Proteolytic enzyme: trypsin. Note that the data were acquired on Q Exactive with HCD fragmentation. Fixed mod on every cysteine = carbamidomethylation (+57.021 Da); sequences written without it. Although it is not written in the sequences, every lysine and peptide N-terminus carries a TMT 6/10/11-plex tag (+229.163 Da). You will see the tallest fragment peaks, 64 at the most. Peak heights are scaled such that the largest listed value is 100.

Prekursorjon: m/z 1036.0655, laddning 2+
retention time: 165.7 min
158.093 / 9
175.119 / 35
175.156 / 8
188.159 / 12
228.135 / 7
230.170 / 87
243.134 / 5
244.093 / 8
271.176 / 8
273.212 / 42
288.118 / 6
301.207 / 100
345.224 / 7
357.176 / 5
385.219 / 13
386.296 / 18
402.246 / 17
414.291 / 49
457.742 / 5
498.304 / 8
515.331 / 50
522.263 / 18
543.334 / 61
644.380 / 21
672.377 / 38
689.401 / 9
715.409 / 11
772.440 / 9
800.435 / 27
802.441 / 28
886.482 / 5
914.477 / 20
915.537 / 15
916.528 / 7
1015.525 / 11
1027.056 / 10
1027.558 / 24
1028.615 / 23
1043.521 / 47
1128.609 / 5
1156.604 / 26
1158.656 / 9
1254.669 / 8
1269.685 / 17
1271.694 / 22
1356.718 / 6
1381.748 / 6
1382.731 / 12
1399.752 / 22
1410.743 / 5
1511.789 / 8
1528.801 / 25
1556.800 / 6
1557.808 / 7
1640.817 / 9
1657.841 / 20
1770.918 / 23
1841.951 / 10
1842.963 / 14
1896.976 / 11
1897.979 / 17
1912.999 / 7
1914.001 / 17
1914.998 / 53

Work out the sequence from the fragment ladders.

The precursor's neutral mass is 2070.116 Da, given m/z 1036.0655 and charge 2+.

y series from the C-terminal end, starting value H2O + H+ (19.018):
y1 175.119: +156.101 = R
y3 345.224: +170.105 = a mass that would fit A + V, or G + L/I
y4 402.246: +57.022 = G
y5 515.331: +113.085 = L/I
y7 715.409: +200.078 = a mass that would fit A + E
y8 802.441: +87.032 = S
y10 1028.615: +226.174 = perhaps L/I + L/I
y12 1271.694: +243.079 = a mass that would fit D + Q, or E + N
y13 1399.752: +128.058 = Q
y14 1528.801: +129.049 = E
y15 1657.841: +129.040 = E
y16 1770.918: +113.077 = L/I
Last y ion to MH+: 300.21 = A with the terminal +229.16

Series: b; read from: N-terminus; start: a proton (1.007):
b1 301.207: +300.200 = A with the terminal +229.16
b2 414.291: +113.084 = L/I
b3 543.334: +129.043 = E
b4 672.377: +129.043 = E
b5 800.435: +128.058 = Q
b6 914.477: +114.042 = N
b7 1043.521: +129.044 = E
b8 1156.604: +113.083 = L/I
b9 1269.685: +113.081 = L/I
b10 1356.718: +87.033 = S
b12 1556.800: +200.082 = a mass that would fit A + E

What the steps support is ALEEQNELLS<200.082>LG<170.105>R; they leave the rest open. Each L may be isoleucine.

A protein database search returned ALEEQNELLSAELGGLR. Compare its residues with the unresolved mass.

The gap of 200.082 is AE, calculated 200.080.
The gap of 170.105 is GL, calculated 170.106.
Its calculated mass is 2070.116 Da, and the precursor gives 2070.116.

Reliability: very strong, 99%
Matched peaks:
- y1-17, 158.093
- y1, 175.119
- int. LGG, 228.135
- cleaved tag, 230.170
- int. LE, 243.134
- int. NE, 244.093
- y2-17, 271.176
- a1, 273.212
- int. SAE, 288.118
- b1, 301.207
- y3, 345.224
- int. NEL, 357.176
- y4-17, 385.219
- a2, 386.296
- y4, 402.246
- b2, 414.291
- y5-17, 498.304
- y5, 515.331
- b3, 543.334
- a4, 644.380
- b4, 672.377
- y7, 715.409
- a5, 772.440
- b5, 800.435
- y8, 802.441
- a6, 886.482
- b6, 914.477
- a7, 1015.525
- precursor-18^2, 1027.056
- precursor-17^2, 1027.558
- y10, 1028.615
- b7, 1043.521
- a8, 1128.609
- b8, 1156.604
- y12-17, 1254.669
- b9, 1269.685
- y12, 1271.694
- b10, 1356.718
- y13-18, 1381.748
- y13-17, 1382.731
- y13, 1399.752
- b11-17, 1410.743
- y14, 1528.801
- b12, 1556.800
- b12 iso1, 1557.808
- y15-17, 1640.817
- y15, 1657.841
- y16, 1770.918